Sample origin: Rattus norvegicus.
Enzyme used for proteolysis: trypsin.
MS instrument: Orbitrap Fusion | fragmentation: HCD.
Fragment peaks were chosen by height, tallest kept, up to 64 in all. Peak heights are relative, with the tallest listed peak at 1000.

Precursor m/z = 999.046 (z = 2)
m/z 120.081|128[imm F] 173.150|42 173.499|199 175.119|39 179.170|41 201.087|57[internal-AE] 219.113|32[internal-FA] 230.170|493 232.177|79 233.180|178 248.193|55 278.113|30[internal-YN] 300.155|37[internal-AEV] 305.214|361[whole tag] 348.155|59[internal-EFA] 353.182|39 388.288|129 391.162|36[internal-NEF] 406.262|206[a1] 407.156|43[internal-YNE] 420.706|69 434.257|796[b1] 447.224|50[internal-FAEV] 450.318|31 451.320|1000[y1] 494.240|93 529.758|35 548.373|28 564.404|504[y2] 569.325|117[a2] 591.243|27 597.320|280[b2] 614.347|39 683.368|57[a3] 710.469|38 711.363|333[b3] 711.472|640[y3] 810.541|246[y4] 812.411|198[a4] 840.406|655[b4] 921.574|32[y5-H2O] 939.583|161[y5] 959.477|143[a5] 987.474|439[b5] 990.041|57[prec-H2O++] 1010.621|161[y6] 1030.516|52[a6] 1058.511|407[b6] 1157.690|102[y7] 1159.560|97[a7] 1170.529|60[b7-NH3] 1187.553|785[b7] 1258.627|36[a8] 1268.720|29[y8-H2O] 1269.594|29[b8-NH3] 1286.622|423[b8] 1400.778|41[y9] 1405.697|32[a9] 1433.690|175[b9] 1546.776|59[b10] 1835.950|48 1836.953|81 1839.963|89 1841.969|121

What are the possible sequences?
1) [+304.2071]-EYNEFAEVFLK[+304.2071], probability 0.99

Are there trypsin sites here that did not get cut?
None.

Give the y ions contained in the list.
y1, y2, y3, y4, y5, y6, y7 and y9.

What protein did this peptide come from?
Importin 7 (Predicted), isoform CRA_c (Ipo7, A6I801), residues 284 to 294 (shared; other genes: 1).